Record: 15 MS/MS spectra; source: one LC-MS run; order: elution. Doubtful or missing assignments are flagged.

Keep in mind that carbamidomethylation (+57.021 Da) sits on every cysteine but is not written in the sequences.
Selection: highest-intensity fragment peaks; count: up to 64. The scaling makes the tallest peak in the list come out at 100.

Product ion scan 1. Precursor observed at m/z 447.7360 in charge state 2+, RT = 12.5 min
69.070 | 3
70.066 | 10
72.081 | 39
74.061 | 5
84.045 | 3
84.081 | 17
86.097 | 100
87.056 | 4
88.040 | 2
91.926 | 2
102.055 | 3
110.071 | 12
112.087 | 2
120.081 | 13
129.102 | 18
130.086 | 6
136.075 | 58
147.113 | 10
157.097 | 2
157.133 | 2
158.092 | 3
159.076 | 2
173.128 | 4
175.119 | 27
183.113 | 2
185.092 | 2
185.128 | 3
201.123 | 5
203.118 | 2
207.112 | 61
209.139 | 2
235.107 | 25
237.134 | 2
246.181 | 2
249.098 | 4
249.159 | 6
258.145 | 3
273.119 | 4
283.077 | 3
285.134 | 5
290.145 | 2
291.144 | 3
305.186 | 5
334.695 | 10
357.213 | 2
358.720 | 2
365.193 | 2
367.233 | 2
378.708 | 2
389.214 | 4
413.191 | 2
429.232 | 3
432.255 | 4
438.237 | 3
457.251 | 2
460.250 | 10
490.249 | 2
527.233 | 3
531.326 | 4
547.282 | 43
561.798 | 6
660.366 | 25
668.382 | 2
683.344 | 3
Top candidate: AYISAVDR 90%
Modifications: none; Molecular formula: C39H63N11O13; Theoretical neutral mass: 893.4607 Da; Mass error: -3.6 ppm; Measured neutral mass: 893.457 Da
Peak identities:
69.070 | 3 [none]
70.066 | 10 [none]
72.081 | 39 [imm V]
74.061 | 5 [none]
84.045 | 3 [none]
84.081 | 17 [none]
86.097 | 100 [imm L/I]
87.056 | 4 [none]
88.040 | 2 [imm D]
91.926 | 2 [none]
102.055 | 3 [none]
110.071 | 12 [none]
112.087 | 2 [imm R-NH3]
120.081 | 13 [none]
129.102 | 18 [none]
130.086 | 6 [none]
136.075 | 58 [imm Y]
147.113 | 10 [none]
157.097 | 2 [none]
157.133 | 2 [none]
158.092 | 3 [y1-NH3]
159.076 | 2 [int(SA)]
173.128 | 4 [int(IS-CO)]
175.119 | 27 [y1]
183.113 | 2 [int(IS-H2O)]
185.092 | 2 [none]
185.128 | 3 [none]
201.123 | 5 [int(IS)]
203.118 | 2 [none]
207.112 | 61 [a2]
209.139 | 2 [none]
235.107 | 25 [b2]
237.134 | 2 [none]
246.181 | 2 [none]
249.098 | 4 [none]
249.159 | 6 [none]
258.145 | 3 [int(SAV)]
273.119 | 4 [y2-NH3]
283.077 | 3 [none]
285.134 | 5 [none]
290.145 | 2 [y2]
291.144 | 3 [none]
305.186 | 5 [none]
334.695 | 10 [none]
357.213 | 2 [none]
358.720 | 2 [none]
365.193 | 2 [none]
367.233 | 2 [none]
378.708 | 2 [none]
389.214 | 4 [y3]
413.191 | 2 [none]
429.232 | 3 [none]
432.255 | 4 [none]
438.237 | 3 [none]
457.251 | 2 [none]
460.250 | 10 [y4]
490.249 | 2 [none]
527.233 | 3 [none]
531.326 | 4 [none]
547.282 | 43 [y5]
561.798 | 6 [none]
660.366 | 25 [y6]
668.382 | 2 [none]
683.344 | 3 [none]

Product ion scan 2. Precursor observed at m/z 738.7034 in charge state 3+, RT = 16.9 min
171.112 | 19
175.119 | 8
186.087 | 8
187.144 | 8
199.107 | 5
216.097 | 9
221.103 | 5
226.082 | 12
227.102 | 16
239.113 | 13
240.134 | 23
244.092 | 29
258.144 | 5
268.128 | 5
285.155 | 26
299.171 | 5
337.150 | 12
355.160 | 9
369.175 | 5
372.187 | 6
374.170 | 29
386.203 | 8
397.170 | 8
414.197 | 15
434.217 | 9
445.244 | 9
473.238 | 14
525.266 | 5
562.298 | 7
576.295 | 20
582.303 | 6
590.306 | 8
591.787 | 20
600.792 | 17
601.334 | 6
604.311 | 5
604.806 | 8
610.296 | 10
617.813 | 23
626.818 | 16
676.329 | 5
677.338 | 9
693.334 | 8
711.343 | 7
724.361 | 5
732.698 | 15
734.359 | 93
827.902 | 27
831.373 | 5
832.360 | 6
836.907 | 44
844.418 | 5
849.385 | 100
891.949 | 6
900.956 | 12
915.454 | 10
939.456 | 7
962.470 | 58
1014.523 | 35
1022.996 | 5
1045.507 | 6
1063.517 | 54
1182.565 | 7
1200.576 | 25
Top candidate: no peptide assigned
Measured neutral mass: 2213.088 Da

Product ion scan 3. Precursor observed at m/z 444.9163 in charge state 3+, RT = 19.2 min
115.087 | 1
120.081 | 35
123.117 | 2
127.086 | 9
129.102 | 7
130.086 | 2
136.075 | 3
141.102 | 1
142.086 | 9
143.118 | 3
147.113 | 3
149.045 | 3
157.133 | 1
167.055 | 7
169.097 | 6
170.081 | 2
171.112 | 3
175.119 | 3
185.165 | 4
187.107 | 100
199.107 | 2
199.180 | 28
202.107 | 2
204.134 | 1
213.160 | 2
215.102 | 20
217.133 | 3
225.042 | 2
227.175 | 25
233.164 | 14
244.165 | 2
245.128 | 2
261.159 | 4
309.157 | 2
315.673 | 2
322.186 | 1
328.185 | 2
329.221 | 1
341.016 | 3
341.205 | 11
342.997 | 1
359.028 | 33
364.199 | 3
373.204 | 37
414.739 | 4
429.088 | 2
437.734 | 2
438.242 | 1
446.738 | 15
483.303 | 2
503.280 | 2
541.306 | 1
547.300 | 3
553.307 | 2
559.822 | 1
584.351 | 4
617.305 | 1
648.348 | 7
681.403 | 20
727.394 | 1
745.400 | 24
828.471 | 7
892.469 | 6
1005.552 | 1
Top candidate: DVILFPTM[+15.9949]RPK 90%
Modifications: oxidation on M8; Molecular formula: C61H101N15O16S; Theoretical neutral mass: 1331.7271 Da; Mass error: -0.1 ppm; Measured neutral mass: 1331.727 Da
Peak identities:
115.087 | 1 [none]
120.081 | 35 [imm F]
123.117 | 2 [none]
127.086 | 9 [none]
129.102 | 7 [y1-H2O]
130.086 | 2 [y1-NH3]
136.075 | 3 [none]
141.102 | 1 [none]
142.086 | 9 [none]
143.118 | 3 [none]
147.113 | 3 [y1]
149.045 | 3 [none]
157.133 | 1 [none]
167.055 | 7 [none]
169.097 | 6 [none]
170.081 | 2 [none]
171.112 | 3 [int(PT-CO)]
175.119 | 3 [none]
185.165 | 4 [int(VI-CO)]
187.107 | 100 [a2]
199.107 | 2 [int(PT)]
199.180 | 28 [int(IL-CO)]
202.107 | 2 [none]
204.134 | 1 [none]
213.160 | 2 [int(VI)]
215.102 | 20 [b2]
217.133 | 3 [int(FP-CO)]
225.042 | 2 [none]
227.175 | 25 [int(IL)]
233.164 | 14 [int(LF-CO)]
244.165 | 2 [y2]
245.128 | 2 [int(FP)]
261.159 | 4 [int(LF)]
309.157 | 2 [none]
315.673 | 2 [y5-H2O²⁺]
322.186 | 1 [none]
328.185 | 2 [b3]
329.221 | 1 [none]
341.016 | 3 [none]
341.205 | 11 [y6-CH4SO²⁺]
342.997 | 1 [none]
359.028 | 33 [none]
364.199 | 3 [y6-H2O²⁺]
373.204 | 37 [y6²⁺]
414.739 | 4 [y7-CH4SO²⁺]
429.088 | 2 [none]
437.734 | 2 [y7-H2O²⁺]
438.242 | 1 [none]
446.738 | 15 [y7²⁺]
483.303 | 2 [y4-CH4SO]
503.280 | 2 [y8²⁺]
541.306 | 1 [none]
547.300 | 3 [y4]
553.307 | 2 [none]
559.822 | 1 [y9²⁺]
584.351 | 4 [y5-CH4SO]
617.305 | 1 [none]
648.348 | 7 [y5]
681.403 | 20 [y6-CH4SO]
727.394 | 1 [y6-H2O]
745.400 | 24 [y6]
828.471 | 7 [y7-CH4SO]
892.469 | 6 [y7]
1005.552 | 1 [y8]

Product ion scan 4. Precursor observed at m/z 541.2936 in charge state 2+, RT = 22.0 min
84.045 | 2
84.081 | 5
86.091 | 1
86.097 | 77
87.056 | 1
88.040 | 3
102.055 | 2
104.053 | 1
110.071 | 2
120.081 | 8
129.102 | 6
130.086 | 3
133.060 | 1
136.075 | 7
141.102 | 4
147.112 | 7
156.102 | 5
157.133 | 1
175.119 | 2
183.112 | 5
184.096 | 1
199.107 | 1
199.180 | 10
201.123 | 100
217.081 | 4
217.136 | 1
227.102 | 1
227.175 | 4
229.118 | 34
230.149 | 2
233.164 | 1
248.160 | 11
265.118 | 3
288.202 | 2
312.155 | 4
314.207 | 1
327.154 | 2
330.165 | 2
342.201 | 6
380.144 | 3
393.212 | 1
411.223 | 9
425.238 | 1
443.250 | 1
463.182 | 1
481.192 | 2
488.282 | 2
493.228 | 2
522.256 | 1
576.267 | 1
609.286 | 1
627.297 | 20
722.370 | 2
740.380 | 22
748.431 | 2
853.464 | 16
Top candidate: DIILSEYTK 95%
Modifications: none; Molecular formula: C49H80N10O17; Theoretical neutral mass: 1080.5703 Da; Mass error: +2.2 ppm; Measured neutral mass: 1080.573 Da
Peak identities:
84.045 | 2 [imm E-H2O]
84.081 | 5 [imm K-NH3]
86.091 | 1 [none]
86.097 | 77 [imm L/I]
87.056 | 1 [none]
88.040 | 3 [a1]
102.055 | 2 [imm E]
104.053 | 1 [none]
110.071 | 2 [none]
120.081 | 8 [none]
129.102 | 6 [y1-H2O]
130.086 | 3 [y1-NH3]
133.060 | 1 [none]
136.075 | 7 [imm Y]
141.102 | 4 [none]
147.112 | 7 [y1]
156.102 | 5 [none]
157.133 | 1 [none]
175.119 | 2 [none]
183.112 | 5 [none]
184.096 | 1 [none]
199.107 | 1 [none]
199.180 | 10 [int(II-CO)]
201.123 | 100 [a2]
217.081 | 4 [int(SE)]
217.136 | 1 [none]
227.102 | 1 [none]
227.175 | 4 [int(II)]
229.118 | 34 [b2]
230.149 | 2 [y2-H2O]
233.164 | 1 [none]
248.160 | 11 [y2]
265.118 | 3 [int(YT)]
288.202 | 2 [none]
312.155 | 4 [int(LSE-H2O)]
314.207 | 1 [a3]
327.154 | 2 [none]
330.165 | 2 [int(LSE)]
342.201 | 6 [b3]
380.144 | 3 [int(SEY)]
393.212 | 1 [y3-H2O]
411.223 | 9 [y3]
425.238 | 1 [none]
443.250 | 1 [int(ILSE)]
463.182 | 1 [none]
481.192 | 2 [int(SEYT)]
488.282 | 2 [none]
493.228 | 2 [int(LSEY)]
522.256 | 1 [y4-H2O]
576.267 | 1 [none]
609.286 | 1 [y5-H2O]
627.297 | 20 [y5]
722.370 | 2 [y6-H2O]
740.380 | 22 [y6]
748.431 | 2 [none]
853.464 | 16 [y7]

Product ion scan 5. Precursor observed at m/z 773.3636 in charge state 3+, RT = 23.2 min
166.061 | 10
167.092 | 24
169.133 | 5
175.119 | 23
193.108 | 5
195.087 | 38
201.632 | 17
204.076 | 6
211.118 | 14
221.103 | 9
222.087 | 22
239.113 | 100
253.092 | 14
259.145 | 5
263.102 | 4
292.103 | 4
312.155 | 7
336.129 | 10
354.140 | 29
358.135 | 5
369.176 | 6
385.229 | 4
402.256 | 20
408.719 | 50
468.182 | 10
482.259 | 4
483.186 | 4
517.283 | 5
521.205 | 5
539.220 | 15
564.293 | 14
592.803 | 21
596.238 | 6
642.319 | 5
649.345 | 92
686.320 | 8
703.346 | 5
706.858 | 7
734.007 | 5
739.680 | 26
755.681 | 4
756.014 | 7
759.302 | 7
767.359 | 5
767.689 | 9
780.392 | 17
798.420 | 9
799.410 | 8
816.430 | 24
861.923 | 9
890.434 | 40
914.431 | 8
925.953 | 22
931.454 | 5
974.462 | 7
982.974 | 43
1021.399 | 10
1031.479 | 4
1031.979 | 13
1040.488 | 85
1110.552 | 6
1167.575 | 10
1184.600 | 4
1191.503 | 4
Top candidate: unknown
Measured neutral mass: 2317.069 Da

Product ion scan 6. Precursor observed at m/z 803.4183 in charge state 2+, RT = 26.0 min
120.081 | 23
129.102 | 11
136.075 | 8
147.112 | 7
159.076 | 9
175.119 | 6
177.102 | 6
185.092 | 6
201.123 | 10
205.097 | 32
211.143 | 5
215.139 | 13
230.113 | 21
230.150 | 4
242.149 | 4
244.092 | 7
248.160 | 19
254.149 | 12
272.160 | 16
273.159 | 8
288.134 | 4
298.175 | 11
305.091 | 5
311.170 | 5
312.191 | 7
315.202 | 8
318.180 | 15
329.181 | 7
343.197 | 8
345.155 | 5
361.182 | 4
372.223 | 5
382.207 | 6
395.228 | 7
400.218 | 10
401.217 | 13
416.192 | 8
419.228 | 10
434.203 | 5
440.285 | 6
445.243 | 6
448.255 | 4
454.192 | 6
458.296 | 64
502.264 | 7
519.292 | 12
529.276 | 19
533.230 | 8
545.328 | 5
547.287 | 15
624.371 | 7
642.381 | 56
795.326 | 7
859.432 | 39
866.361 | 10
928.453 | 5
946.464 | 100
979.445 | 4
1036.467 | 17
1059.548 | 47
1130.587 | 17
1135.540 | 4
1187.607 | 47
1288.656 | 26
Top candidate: no confident match
Measured neutral mass: 1604.822 Da

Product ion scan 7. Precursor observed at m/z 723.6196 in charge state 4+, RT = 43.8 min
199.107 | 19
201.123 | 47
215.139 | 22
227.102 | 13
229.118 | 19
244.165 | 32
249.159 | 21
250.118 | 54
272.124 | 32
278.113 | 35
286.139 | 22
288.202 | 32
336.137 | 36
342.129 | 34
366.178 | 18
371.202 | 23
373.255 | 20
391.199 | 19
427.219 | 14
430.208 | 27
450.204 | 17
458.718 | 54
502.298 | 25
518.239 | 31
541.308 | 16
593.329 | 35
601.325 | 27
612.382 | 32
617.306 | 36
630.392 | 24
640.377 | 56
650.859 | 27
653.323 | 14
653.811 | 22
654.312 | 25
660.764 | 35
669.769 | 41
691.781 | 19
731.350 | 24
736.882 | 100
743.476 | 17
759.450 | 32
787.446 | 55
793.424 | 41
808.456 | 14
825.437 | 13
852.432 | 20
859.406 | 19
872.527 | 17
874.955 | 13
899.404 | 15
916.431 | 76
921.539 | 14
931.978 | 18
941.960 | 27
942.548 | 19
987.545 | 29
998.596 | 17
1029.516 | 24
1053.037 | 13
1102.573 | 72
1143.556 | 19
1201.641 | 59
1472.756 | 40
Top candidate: no confident match
Measured neutral mass: 2890.449 Da

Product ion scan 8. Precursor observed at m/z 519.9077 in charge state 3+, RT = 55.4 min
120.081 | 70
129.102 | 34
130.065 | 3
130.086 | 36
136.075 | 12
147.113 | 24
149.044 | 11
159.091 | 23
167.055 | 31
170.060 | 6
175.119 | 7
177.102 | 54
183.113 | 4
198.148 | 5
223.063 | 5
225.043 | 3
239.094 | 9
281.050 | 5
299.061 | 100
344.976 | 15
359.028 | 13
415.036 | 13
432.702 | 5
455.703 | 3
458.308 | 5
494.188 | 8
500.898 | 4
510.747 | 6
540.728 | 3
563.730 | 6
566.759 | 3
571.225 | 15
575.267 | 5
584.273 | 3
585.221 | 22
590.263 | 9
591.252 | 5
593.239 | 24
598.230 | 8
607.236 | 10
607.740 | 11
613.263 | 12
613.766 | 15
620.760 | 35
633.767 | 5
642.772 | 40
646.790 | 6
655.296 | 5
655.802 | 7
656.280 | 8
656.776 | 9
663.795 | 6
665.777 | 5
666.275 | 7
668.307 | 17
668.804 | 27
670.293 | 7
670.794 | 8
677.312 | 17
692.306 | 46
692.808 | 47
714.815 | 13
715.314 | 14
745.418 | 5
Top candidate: unknown
Measured neutral mass: 1556.701 Da

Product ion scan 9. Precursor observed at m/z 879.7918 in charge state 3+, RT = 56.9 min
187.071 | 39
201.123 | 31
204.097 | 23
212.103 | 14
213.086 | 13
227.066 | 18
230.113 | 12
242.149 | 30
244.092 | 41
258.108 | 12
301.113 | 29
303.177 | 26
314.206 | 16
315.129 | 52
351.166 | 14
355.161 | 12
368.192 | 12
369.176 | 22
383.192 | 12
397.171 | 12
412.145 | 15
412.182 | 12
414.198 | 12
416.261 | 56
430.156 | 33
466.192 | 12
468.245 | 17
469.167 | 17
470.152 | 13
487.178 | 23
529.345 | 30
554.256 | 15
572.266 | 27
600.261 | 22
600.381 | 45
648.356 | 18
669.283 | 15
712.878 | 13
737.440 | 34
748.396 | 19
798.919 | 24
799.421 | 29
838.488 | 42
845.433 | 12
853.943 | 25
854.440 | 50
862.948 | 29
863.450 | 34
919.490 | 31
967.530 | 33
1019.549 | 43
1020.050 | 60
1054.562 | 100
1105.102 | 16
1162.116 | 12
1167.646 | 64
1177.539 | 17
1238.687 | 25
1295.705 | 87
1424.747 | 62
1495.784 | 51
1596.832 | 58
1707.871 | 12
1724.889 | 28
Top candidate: unidentified
Measured neutral mass: 2636.354 Da

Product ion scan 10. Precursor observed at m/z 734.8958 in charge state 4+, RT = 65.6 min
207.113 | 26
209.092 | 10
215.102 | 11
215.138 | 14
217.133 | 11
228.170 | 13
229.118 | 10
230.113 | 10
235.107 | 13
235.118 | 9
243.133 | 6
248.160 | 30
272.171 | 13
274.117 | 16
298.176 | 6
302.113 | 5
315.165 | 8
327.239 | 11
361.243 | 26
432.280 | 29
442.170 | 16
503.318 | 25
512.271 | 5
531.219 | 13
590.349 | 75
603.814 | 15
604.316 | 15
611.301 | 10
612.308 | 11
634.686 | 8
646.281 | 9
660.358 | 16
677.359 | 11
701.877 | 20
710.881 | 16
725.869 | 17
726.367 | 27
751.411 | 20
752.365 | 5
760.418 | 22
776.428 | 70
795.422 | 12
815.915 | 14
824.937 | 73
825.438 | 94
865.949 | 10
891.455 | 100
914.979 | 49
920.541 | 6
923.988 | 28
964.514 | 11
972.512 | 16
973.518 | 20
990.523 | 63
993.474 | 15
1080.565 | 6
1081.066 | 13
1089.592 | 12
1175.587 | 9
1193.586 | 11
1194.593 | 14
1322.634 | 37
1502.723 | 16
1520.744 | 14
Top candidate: unassigned
Measured neutral mass: 2935.554 Da
A peptide near this m/z would explain some peaks: VVKPFTDANPHITVEPTVVDWSAALTK/4 at m/z 734.65, with 248.160 y2; 327.239 b3; 361.243 y3; 432.280 y4; 503.318 y5; 590.349 y6; 776.428 y7; 891.455 y8; 972.512 b9; 990.523 y9; 1089.592 y10

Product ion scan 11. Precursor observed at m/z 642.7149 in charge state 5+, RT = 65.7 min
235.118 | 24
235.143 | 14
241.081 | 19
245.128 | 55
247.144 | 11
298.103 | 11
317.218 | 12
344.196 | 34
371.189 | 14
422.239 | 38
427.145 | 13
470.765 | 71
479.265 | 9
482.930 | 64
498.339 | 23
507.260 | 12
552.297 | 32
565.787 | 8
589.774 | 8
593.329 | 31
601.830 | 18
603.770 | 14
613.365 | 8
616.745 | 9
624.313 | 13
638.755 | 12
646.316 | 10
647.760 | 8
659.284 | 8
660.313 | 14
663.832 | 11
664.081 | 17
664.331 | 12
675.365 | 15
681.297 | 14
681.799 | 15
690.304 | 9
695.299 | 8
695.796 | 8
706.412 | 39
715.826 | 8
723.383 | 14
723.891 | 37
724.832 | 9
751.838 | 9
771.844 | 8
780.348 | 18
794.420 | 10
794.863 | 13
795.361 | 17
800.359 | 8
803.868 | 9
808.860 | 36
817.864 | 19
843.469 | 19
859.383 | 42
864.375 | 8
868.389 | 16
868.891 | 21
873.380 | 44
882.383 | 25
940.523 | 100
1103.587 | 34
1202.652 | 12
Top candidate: unassigned
Measured neutral mass: 3208.538 Da

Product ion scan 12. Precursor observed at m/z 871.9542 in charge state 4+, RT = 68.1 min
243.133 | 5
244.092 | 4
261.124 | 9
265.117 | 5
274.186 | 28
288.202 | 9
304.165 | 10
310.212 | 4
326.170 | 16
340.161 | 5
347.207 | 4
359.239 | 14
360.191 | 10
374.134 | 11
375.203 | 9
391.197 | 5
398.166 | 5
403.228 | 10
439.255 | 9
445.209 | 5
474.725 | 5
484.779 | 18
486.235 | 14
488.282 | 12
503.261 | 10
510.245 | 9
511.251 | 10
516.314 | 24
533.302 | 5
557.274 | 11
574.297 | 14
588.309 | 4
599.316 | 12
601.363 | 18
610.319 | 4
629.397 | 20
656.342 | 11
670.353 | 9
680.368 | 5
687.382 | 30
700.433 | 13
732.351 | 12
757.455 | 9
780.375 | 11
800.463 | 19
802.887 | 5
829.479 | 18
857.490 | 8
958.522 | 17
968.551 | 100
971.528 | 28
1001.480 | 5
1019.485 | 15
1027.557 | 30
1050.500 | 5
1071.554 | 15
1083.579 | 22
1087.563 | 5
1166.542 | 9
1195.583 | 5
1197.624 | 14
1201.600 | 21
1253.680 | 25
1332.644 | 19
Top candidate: not identified
Measured neutral mass: 3483.788 Da

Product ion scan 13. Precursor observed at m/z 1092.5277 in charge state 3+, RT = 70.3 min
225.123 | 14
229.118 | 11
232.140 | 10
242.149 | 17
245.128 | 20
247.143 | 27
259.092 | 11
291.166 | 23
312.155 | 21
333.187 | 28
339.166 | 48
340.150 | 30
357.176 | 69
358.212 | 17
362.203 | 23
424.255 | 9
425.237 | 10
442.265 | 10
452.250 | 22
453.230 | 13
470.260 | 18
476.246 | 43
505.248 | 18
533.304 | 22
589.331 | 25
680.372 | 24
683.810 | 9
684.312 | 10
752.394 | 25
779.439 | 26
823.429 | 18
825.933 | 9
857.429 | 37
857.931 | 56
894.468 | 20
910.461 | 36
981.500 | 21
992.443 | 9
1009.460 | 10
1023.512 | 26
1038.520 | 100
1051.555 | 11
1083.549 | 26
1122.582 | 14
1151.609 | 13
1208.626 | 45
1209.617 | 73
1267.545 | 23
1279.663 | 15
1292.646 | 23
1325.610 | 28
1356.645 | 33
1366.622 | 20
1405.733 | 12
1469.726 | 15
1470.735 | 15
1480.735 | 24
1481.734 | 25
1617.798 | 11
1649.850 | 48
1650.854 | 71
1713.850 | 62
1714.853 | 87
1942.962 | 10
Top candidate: unidentified
Measured neutral mass: 3274.561 Da
A peptide near this m/z would explain some peaks: QIDLPFLM[+15.9949]SVEDVFSITGR/2 at m/z 1092.06, with 232.140 y2; 242.149 b2; 333.187 y3; 357.176 b3; 470.260 b4; 533.304 y5; 680.372 y6; 779.439 y7; 894.468 y8; 1023.512 y9; 1122.582 y10; 1209.617 y11; 1356.645 y12; 1469.726 y13; 1713.850 y15

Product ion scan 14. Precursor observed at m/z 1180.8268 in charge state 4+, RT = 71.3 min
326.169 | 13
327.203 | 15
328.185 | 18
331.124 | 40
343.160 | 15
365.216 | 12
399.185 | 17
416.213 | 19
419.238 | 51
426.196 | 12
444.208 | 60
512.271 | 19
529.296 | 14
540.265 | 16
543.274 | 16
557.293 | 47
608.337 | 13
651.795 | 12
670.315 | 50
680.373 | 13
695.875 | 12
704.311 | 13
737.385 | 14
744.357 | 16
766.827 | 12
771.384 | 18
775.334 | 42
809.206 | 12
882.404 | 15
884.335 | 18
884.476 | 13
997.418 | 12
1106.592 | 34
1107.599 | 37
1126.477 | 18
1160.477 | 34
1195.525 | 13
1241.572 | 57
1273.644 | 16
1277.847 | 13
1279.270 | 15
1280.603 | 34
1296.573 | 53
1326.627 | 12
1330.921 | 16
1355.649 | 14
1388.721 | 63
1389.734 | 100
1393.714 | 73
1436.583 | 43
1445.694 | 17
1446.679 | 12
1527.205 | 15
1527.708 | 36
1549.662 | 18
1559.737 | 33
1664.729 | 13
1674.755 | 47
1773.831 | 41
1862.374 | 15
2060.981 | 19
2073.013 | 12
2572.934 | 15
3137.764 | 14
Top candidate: no peptide assigned
Measured neutral mass: 4719.278 Da

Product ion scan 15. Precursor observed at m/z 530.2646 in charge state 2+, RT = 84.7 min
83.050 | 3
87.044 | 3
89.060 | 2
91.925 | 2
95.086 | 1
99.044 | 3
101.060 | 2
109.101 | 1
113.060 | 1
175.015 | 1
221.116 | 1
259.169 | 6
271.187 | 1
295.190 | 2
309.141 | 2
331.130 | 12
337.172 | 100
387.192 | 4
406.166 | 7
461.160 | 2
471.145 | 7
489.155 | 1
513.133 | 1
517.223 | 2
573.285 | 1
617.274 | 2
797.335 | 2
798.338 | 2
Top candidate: no confident match
Measured neutral mass: 1058.515 Da

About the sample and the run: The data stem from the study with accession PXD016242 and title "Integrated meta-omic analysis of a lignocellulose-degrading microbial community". Conditions of this sample: organism: SEM1b microbial consortium (Ruminiclostridium thermocellum, Coprothermobacter proteolyticus, Methanothermobacter thermautotrophicus and others); material: cells from culture; medium: spruce cellulose medium; time: 18 h. enzyme=trypsin. Instrument: Q Exactive (fragmentation by HCD).